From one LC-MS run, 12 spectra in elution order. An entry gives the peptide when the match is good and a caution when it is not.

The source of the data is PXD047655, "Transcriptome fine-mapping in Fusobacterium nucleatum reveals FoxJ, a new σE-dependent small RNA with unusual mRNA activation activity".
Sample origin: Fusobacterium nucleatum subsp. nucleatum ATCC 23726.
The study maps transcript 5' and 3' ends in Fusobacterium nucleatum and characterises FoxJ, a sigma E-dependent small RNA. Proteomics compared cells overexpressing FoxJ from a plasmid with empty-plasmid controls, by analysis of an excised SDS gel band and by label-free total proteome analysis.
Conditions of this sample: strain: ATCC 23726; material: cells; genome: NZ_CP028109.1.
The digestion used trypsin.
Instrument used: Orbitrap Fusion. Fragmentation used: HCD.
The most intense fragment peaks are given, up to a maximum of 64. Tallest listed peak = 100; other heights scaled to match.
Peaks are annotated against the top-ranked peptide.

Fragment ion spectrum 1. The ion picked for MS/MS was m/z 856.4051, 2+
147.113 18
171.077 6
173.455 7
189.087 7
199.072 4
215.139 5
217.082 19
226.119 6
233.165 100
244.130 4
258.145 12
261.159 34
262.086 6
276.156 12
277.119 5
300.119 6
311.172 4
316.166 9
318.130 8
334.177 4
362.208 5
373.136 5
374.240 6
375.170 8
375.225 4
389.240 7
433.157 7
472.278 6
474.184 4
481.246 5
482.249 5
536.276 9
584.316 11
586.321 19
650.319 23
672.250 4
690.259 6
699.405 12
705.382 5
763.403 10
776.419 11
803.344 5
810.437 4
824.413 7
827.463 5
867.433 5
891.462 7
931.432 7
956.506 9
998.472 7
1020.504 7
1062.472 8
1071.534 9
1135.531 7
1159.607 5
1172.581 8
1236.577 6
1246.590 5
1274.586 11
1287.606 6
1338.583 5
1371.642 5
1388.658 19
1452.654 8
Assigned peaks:
| m/z | ion |
|---|---|
| 147.11 | y1+ |
| 261.16 | y2+ |
| 374.24 | y3+ |
| 584.32 | b6+ |
| 931.43 | b9+ |
| 1062.47 | b10+ |
| 1338.58 | b12+ |
| 244.13 | y2-NH3+ |
| 867.43 | b9-CH4SO+ |
| 998.47 | b10-CH4SO+ |
| 1274.59 | b12-CH4SO+ |
| 824.41 | prec-CH4SO++ |
Matches:
* RIAAGDM(ox)EAMFELNK, fairly high
Source protein: Small ribosomal subunit protein uS14 (rpsN, Q8RIG9)
Probably mixed in: FITDTDEQINM(ox)IEK/2 at m/z 856.91, with y2+ 276.16, b3+ 362.21, y3+ 389.24, y4+ 536.28, y5+ 650.32, y6+ 763.40, y7+ 891.46, y8+ 1020.50, y9+ 1135.53, y10+ 1236.58, y12+ 1452.65

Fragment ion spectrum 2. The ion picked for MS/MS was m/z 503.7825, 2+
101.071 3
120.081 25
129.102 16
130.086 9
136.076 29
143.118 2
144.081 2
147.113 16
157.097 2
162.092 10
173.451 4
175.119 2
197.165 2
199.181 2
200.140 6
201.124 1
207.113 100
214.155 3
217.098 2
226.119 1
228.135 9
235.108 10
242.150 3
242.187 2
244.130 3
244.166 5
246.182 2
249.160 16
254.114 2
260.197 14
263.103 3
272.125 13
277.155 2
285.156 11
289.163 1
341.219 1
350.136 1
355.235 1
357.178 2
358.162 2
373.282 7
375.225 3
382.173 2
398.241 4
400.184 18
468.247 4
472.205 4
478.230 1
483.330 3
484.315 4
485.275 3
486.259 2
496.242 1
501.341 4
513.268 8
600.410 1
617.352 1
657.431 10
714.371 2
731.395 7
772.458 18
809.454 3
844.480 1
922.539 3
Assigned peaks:
| m/z | ion |
|---|---|
| 147.11 | y1+ |
| 260.20 | y2+ |
| 373.28 | y3+ |
| 501.34 | y4+ |
| 600.41 | y5+ |
| 657.43 | y6+ |
| 772.46 | y7+ |
| 235.11 | b2+ |
| 350.14 | b3+ |
| 129.10 | y1-H2O+ |
| 130.09 | y1-NH3+ |
| 242.19 | y2-H2O+ |
| 483.33 | y4-H2O+ |
| 484.32 | y4-NH3+ |
| 217.10 | b2-H2O+ |
| 207.11 | a2+ |
| 157.10 | internal GV |
| 200.14 | internal VQ-CO |
| 214.16 | internal QI-CO |
| 228.14 | internal VQ |
| 242.15 | internal QI |
| 263.10 | internal FD |
| 272.13 | internal DGV |
| 285.16 | internal GVQ |
| 341.22 | internal VQI |
| 355.24 | internal QIL |
| 398.24 | internal GVQI |
| 400.18 | internal DGVQ |
| 101.07 | immonium Q |
| 120.08 | immonium F |
Matches:
* SFDGVQILK, high
Source protein: Spermidine/putrescine import ATP-binding protein PotA (potA, Q8RI39)

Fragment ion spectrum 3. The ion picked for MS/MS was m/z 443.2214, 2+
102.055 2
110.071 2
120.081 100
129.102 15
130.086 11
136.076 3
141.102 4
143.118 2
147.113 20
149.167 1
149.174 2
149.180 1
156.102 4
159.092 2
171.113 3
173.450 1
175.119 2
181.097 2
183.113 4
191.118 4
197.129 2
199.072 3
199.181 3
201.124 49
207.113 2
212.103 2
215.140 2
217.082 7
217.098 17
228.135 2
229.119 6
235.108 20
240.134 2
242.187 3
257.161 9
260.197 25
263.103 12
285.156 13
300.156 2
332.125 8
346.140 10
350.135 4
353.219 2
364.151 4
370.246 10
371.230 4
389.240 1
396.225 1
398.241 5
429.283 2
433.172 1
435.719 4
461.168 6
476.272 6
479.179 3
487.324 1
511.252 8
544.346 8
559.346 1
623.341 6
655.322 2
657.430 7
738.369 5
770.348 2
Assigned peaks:
| m/z | ion |
|---|---|
| 147.11 | y1+ |
| 260.20 | y2+ |
| 389.24 | y3+ |
| 476.27 | y4+ |
| 623.34 | y5+ |
| 738.37 | y6+ |
| 263.10 | b2+ |
| 129.10 | y1-H2O+ |
| 130.09 | y1-NH3+ |
| 242.19 | y2-H2O+ |
| 371.23 | y3-H2O+ |
| 235.11 | a2+ |
| 199.07 | internal SE-H2O |
| 217.08 | internal SE |
| 332.13 | internal DFS-H2O |
| 346.14 | internal FSE-H2O |
| 350.14 | internal DFS |
| 364.15 | internal FSE |
| 479.18 | internal DFSE |
| 102.06 | immonium E |
| 120.08 | immonium F |
Matches:
* FDFSEIK, high
Source protein: N-acetylneuraminate lyase (nanA, Q8RDN6)

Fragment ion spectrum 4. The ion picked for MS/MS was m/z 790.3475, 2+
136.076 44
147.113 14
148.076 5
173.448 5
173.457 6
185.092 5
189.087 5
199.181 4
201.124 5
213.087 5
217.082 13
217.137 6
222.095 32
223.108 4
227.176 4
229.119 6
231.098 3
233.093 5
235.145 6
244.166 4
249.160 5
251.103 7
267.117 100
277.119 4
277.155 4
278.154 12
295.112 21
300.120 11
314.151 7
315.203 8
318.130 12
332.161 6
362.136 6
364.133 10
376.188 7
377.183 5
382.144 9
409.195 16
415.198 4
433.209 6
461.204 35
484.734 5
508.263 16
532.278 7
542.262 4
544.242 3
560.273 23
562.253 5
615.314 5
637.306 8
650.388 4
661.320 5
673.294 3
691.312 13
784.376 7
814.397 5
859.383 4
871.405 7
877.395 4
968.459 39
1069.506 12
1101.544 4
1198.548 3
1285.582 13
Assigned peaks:
| m/z | ion |
|---|---|
| 147.11 | y1+ |
| 278.15 | y2+ |
| 409.20 | y3+ |
| 508.26 | y4+ |
| 637.31 | y5+ |
| 784.38 | y6+ |
| 871.41 | y7+ |
| 968.46 | y8+ |
| 484.73 | y8++ |
| 1069.51 | y9+ |
| 1198.55 | y10+ |
| 1285.58 | y11+ |
| 295.11 | b2+ |
| 382.14 | b3+ |
| 364.13 | b3-H2O+ |
| 267.12 | a2+ |
| 185.09 | internal PS |
| 189.09 | internal SE-CO |
| 201.12 | internal EV-CO |
| 213.09 | internal ET-H2O |
| 217.08 | internal SE |
| 223.11 | internal YS-CO |
| 229.12 | internal EV |
| 231.10 | internal ET |
| 233.09 | internal YS-H2O |
| 251.10 | internal YS |
| 277.12 | internal FE |
| 300.12 | internal SET-H2O |
| 314.15 | internal PSF-H2O |
| 318.13 | internal SET |
| 332.16 | internal PSF |
| 376.19 | internal FEV |
| 433.21 | internal TPSF |
| 461.20 | internal PSFE |
| 560.27 | internal PSFEV |
| 691.31 | internal PSFEVM |
| 136.08 | immonium Y |
Matches:
* MYSETPSFEVMMK, high
Source protein: Uncharacterized protein (HMPREF0397_1984, D5RFJ9)

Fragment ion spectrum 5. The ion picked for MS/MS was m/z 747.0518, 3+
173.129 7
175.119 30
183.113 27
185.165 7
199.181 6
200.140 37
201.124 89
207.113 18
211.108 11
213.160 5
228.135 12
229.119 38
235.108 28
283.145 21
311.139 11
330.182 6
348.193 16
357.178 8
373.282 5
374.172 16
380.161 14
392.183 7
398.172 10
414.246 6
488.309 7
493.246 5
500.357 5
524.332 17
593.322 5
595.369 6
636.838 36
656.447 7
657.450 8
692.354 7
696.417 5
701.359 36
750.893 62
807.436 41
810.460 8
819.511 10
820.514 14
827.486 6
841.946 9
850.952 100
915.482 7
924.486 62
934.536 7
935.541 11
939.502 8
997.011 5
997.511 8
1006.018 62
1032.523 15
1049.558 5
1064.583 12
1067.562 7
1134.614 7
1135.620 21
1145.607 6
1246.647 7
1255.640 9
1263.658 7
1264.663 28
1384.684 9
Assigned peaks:
| m/z | ion |
|---|---|
| 175.12 | y1+ |
| 827.49 | y7+ |
| 414.25 | y7++ |
| 593.32 | y10++ |
| 636.84 | y11++ |
| 701.36 | y12++ |
| 750.89 | y13++ |
| 807.44 | y14++ |
| 850.95 | y15++ |
| 924.49 | y16++ |
| 1006.02 | y17++ |
| 229.12 | b2+ |
| 392.18 | b3+ |
| 524.33 | y4-NH3+ |
| 595.37 | y5-NH3+ |
| 696.42 | y6-NH3+ |
| 810.46 | y7-NH3+ |
| 939.50 | y8-NH3+ |
| 1067.56 | y9-NH3+ |
| 1255.64 | y11-NH3+ |
| 1384.68 | y12-NH3+ |
| 692.35 | y12-H2O++ |
| 841.95 | y15-H2O++ |
| 915.48 | y16-H2O++ |
| 997.01 | y17-H2O++ |
| 997.51 | y17-NH3++ |
| 211.11 | b2-H2O+ |
| 374.17 | b3-H2O+ |
| 201.12 | a2+ |
| 185.17 | internal LV-CO |
| 207.11 | internal FS-CO |
| 213.16 | internal LV |
| 235.11 | internal FS |
| 283.15 | internal YF-CO |
| 311.14 | internal YF |
| 330.18 | internal FSL-H2O |
| 348.19 | internal FSL |
| 380.16 | internal YFS-H2O |
| 398.17 | internal YFS |
Matches:
* EVYFSLVESTQENTAPLRR, high
Source protein: Oligopeptidase F (pepF, D5REC7)

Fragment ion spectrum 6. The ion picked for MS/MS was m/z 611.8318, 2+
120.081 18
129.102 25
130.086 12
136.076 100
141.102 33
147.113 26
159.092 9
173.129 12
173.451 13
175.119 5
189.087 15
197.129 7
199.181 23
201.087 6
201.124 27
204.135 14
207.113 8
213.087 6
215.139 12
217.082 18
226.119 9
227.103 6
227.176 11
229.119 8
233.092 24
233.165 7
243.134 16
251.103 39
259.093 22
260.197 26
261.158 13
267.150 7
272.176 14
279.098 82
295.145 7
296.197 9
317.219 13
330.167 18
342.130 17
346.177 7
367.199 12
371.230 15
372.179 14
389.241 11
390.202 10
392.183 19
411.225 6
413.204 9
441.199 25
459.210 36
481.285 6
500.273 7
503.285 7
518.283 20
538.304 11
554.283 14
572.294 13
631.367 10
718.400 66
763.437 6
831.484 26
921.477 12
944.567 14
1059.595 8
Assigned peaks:
| m/z | ion |
|---|---|
| 147.11 | y1+ |
| 260.20 | y2+ |
| 389.24 | y3+ |
| 518.28 | y4+ |
| 631.37 | y5+ |
| 718.40 | y6+ |
| 831.48 | y7+ |
| 944.57 | y8+ |
| 1059.60 | y9+ |
| 279.10 | b2+ |
| 392.18 | b3+ |
| 129.10 | y1-H2O+ |
| 130.09 | y1-NH3+ |
| 371.23 | y3-H2O+ |
| 500.27 | y4-H2O+ |
| 251.10 | a2+ |
| 173.13 | internal IS-CO |
| 199.18 | internal LI-CO |
| 201.12 | internal IS |
| 215.14 | internal IE-CO |
| 227.18 | internal LI |
| 229.12 | internal DL |
| 243.13 | internal IE |
| 259.09 | internal EE |
| 330.17 | internal SIE |
| 372.18 | internal IEE |
| 459.21 | internal SIEE |
| 136.08 | immonium Y |
Matches:
* YDLISIEEIK, high
Source protein: Putative cob(I)yrinic acid a,c-diamide adenosyltransferase (cobO, D5RFR4)

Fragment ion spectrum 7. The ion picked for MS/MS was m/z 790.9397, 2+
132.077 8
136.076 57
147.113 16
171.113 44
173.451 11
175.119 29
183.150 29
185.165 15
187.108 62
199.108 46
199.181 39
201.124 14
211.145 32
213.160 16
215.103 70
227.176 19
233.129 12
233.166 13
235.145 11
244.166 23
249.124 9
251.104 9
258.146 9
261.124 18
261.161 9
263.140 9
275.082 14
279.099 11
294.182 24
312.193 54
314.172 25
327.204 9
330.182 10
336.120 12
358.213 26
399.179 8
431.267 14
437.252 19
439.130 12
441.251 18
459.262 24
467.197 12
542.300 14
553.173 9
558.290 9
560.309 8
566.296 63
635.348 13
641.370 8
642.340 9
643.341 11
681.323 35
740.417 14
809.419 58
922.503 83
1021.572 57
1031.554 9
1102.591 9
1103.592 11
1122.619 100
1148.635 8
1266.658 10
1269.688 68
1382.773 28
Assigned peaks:
| m/z | ion |
|---|---|
| 175.12 | y1+ |
| 437.25 | y3+ |
| 566.30 | y4+ |
| 681.32 | y5+ |
| 809.42 | y6+ |
| 922.50 | y7+ |
| 1021.57 | y8+ |
| 1122.62 | y9+ |
| 1269.69 | y10+ |
| 635.35 | y10++ |
| 1382.77 | y11+ |
| 740.42 | y12++ |
| 199.11 | b2+ |
| 312.19 | b3+ |
| 459.26 | b4+ |
| 560.31 | b5+ |
| 294.18 | b3-H2O+ |
| 441.25 | b4-H2O+ |
| 542.30 | b5-H2O+ |
| 641.37 | b6-H2O+ |
| 171.11 | a2+ |
| 431.27 | a4+ |
| 183.15 | internal PL-CO |
| 185.17 | internal VL-CO |
| 201.12 | internal TV |
| 211.15 | internal PL |
| 213.16 | internal VL |
| 233.17 | internal LF-CO |
| 235.15 | internal YV-CO |
| 249.12 | internal FT |
| 261.16 | internal LF |
| 263.14 | internal YV |
| 358.21 | internal PLF |
| 136.08 | immonium Y |
Matches:
* TPLFTVLKDEYVR, high
Source protein: arginase (cad, D5RE99)

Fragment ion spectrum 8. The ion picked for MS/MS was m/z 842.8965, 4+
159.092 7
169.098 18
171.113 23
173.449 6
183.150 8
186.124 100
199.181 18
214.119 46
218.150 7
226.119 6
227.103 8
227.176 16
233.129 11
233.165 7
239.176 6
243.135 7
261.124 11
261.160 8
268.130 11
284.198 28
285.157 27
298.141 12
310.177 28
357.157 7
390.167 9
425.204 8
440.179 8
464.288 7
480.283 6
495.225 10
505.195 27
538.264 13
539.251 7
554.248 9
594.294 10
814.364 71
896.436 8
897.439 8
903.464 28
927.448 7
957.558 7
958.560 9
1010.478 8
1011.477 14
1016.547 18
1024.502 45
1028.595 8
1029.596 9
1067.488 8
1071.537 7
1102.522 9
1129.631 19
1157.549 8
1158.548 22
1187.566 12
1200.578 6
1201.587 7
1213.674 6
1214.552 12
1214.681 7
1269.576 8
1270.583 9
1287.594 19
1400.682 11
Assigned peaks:
| m/z | ion |
|---|---|
| 310.18 | y2+ |
| 425.20 | y3+ |
| 554.25 | y4+ |
| 814.36 | y6+ |
| 927.45 | y7+ |
| 1024.50 | y8+ |
| 1187.57 | y9+ |
| 214.12 | b2+ |
| 285.16 | b3+ |
| 268.13 | b3-NH3+ |
| 186.12 | a2+ |
| 171.11 | internal VA |
| 227.10 | internal PE |
| 233.13 | internal YP-CO |
| 261.12 | internal YP |
| 298.14 | internal PEA |
| 390.17 | internal PYE |
| 505.20 | internal PYED |
Matches:
* NVAVFDTAFHQTM(ox)KPEAFMYPLPYEDYK, low
* NVAVFDTAFHQTMKPEAFM(ox)YPLPYEDYK, low
Too few site-determining ions to place the modification firmly.
Source protein: Acetate kinase (ackA, Q8RED7)
Probably mixed in: EGVGNVILPYYAVYK/2 at m/z 842.95, with y4+ 480.28, y7+ 903.46, y8+ 1016.55, y9+ 1129.63

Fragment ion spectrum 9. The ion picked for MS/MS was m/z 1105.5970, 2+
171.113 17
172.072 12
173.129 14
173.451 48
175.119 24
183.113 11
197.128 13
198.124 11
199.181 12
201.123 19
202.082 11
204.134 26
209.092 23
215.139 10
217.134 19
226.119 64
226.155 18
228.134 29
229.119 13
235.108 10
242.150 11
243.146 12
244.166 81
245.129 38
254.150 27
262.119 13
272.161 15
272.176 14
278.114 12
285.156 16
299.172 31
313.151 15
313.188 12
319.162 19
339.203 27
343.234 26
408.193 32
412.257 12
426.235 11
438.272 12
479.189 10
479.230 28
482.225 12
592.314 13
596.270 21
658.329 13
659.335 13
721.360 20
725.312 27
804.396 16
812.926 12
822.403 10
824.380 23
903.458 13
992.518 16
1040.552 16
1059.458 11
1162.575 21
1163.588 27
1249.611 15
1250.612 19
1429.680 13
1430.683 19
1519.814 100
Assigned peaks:
| m/z | ion |
|---|---|
| 244.17 | y2+ |
| 343.23 | y3+ |
| 243.15 | b2+ |
| 721.36 | b6+ |
| 226.16 | y2-H2O+ |
| 226.12 | b2-NH3+ |
Matches:
* NKPFYALETVINSNYIVPK, fairly high
Source protein: Uncharacterized protein (HMPREF0397_0777, D5RC42)

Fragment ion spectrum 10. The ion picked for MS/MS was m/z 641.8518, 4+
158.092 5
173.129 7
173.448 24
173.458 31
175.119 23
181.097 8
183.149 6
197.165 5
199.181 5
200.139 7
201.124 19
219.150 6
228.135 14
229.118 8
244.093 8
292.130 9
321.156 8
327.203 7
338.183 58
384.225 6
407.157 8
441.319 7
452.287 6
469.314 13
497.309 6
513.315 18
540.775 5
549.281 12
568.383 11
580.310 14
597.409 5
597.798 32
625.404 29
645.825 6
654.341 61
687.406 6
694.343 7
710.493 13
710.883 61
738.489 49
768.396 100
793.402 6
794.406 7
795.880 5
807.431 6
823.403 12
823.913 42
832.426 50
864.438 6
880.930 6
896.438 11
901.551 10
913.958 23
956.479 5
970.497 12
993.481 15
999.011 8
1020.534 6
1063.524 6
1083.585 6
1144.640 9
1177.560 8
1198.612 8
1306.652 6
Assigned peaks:
| m/z | ion |
|---|---|
| 175.12 | y1+ |
| 338.18 | y2+ |
| 580.31 | y4+ |
| 823.40 | y6+ |
| 540.78 | y8++ |
| 597.80 | y9++ |
| 654.34 | y10++ |
| 710.88 | y11++ |
| 768.40 | y12++ |
| 832.43 | y13++ |
| 913.96 | y14++ |
| 970.50 | y15++ |
| 999.01 | y16++ |
| 469.31 | b4+ |
| 568.38 | b5+ |
| 625.40 | b6+ |
| 738.49 | b7+ |
| 901.55 | b8+ |
| 1144.64 | b10+ |
| 158.09 | y1-NH3+ |
| 321.16 | y2-NH3+ |
| 1063.52 | y8-NH3+ |
| 1177.56 | y9-NH3+ |
| 645.83 | y10-NH3++ |
| 823.91 | y13-NH3++ |
| 452.29 | b4-NH3+ |
| 441.32 | a4+ |
| 597.41 | a6+ |
| 710.49 | a7+ |
| 200.14 | internal IN-CO |
| 201.12 | internal DI-CO |
| 228.14 | internal IN |
| 229.12 | internal DI |
| 244.09 | internal QD |
| 292.13 | internal YQ |
| 327.20 | internal NLV |
| 384.23 | internal NLVG |
| 407.16 | internal YQD |
Matches:
* KINLVGLYQDILNTRNELEYR, high
Source protein: TolC family protein (HMPREF0397_1344, D5RDQ9)

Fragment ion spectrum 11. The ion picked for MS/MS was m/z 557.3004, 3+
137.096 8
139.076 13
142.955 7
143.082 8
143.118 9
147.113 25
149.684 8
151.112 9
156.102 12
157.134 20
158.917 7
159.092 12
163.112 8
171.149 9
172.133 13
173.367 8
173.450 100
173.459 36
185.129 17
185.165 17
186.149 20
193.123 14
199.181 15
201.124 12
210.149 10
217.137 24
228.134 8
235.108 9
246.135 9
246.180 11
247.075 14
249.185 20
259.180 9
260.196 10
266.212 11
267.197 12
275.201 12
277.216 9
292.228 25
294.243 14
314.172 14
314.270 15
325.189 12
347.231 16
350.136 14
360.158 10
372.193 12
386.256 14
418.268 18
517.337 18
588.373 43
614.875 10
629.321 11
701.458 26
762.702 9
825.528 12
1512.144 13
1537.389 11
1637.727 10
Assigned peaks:
| m/z | ion |
|---|---|
| 147.11 | y1+ |
| 246.18 | y2+ |
| 347.23 | y3+ |
| 418.27 | y4+ |
| 517.34 | y5+ |
| 588.37 | y6+ |
| 701.46 | y7+ |
| 360.16 | b3+ |
| 201.12 | y4-NH3++ |
| 217.14 | a2+ |
| 350.14 | internal DFS |
Matches:
* MIDFSDFIIAVATVK, high
Source protein: CBS domain protein (HMPREF0397_1783, D5REZ8)

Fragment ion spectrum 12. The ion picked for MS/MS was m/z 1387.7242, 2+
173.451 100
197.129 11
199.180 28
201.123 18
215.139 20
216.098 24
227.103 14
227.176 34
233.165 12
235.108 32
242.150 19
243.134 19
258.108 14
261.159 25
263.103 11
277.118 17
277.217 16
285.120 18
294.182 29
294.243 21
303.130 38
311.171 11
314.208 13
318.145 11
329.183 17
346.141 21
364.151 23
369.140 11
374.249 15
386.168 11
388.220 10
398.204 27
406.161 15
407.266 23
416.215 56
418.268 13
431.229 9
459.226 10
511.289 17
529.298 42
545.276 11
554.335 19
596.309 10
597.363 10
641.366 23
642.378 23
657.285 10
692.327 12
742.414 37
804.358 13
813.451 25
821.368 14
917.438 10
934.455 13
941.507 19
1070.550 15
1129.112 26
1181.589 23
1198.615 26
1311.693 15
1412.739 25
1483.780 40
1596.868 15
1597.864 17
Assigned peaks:
| m/z | ion |
|---|---|
| 294.18 | y2+ |
| 407.27 | y3+ |
| 554.34 | y4+ |
| 641.37 | y5+ |
| 742.41 | y6+ |
| 813.45 | y7+ |
| 941.51 | y8+ |
| 1070.55 | y9+ |
| 1198.62 | y10+ |
| 1311.69 | y11+ |
| 1412.74 | y12+ |
| 1483.78 | y13+ |
| 1596.87 | y14+ |
| 227.18 | b2+ |
| 314.21 | b3+ |
| 529.30 | b5+ |
| 642.38 | b6+ |
| 1181.59 | y10-NH3+ |
| 511.29 | b5-H2O+ |
| 199.18 | a2+ |
| 285.12 | internal SSQ-H2O |
| 303.13 | internal SSQ |
| 311.17 | internal SQI-H2O |
| 329.18 | internal SQI |
| 386.17 | internal QEQ |
| 406.16 | internal FEE |
| 416.22 | internal ISSQ |
| 1597.86 | y14+ iso1 |
Matches:
* LISSQIFEEMIATIQEQATSFLFK, high
Source protein: Protein translocase subunit SecA (secA, Q8RI93)